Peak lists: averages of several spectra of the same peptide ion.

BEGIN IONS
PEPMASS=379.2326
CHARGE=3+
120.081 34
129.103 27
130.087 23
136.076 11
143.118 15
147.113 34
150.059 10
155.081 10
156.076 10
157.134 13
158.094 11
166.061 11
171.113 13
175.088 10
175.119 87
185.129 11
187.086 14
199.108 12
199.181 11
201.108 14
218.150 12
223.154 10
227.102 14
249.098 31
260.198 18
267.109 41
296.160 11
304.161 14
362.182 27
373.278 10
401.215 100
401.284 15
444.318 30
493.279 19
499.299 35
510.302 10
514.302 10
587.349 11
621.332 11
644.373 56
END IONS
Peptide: IIHLINDVAK
Confidence: 60%
Also possible: KIKAVGAYSAK, probability 10%
Matched peaks (best match): 147.11 [y1], 218.15 [y2], 129.10 [y1-H2O], 130.09 [y1-NH3], 199.18 [a2]

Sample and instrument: Organism of origin: Escherichia coli. Acquired with HCD fragmentation.